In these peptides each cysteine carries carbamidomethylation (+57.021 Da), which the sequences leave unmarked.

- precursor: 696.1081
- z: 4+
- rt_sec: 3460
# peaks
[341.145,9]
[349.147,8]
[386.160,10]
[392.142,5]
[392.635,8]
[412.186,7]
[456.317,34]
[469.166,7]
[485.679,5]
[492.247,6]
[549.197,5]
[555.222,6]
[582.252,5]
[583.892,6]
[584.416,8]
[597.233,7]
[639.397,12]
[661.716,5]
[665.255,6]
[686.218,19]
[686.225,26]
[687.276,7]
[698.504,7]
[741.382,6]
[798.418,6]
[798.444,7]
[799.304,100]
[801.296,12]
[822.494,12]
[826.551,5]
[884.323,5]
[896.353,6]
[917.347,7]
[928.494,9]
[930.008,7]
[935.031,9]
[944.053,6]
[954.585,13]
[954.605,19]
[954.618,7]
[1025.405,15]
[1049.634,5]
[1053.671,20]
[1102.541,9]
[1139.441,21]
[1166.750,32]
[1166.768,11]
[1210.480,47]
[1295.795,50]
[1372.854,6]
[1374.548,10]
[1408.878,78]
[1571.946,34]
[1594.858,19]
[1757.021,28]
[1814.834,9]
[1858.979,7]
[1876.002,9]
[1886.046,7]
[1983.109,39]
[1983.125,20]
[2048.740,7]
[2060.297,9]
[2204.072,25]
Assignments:
- b7, 799.30
- y12, 1408.88
- y11, 1295.80
- b11, 1210.48
- y17, 1983.11
- y13, 1571.95
- y4, 456.32
- y10, 1166.75
- y15, 1757.02
- b10, 1139.44
- y9, 1053.67
- y8, 954.61
- b6, 686.22
- b9, 1025.41
- y11-18^2, 639.40
- y16-17^2, 935.03
- int(PEN), 341.15
- y5, 584.42
- b11-17^2, 597.23
- int(SDHE), 469.17
- b12^2, 687.28
- y16, 1886.05
- int(PENA), 412.19
- b8, 896.35
- y17^3, 661.72
Best hit: GCSDHEIPENAYIELVEQLKPIVK
Estimated probability: 99%
Alternative assignments: nothing close
PTMs: only the fixed ones
Formula: C123H197N31O40S
Share of listed intensity explained: 64%
Source protein: DUF2480 family protein (D1631_17490, A0A3M7L9F6)
Protein positions: 130-153
Order not shown by the fragments: G1-E6, E17-L19, P21-K24

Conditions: The sample material stems from Chryseobacterium nematophagum. The study asks how Rhs toxin complexes (RtnA, RtnB, RtnC) of Chryseobacterium nematophagum are secreted and whether secretion depends on the type IX secretion system. Culture supernatant proteins (secretomes) from wild type and a T9SS mutant were compared by label-free proteomics, three replicates each. The digest was prepared with trypsin. Instrument = timsTOF HT.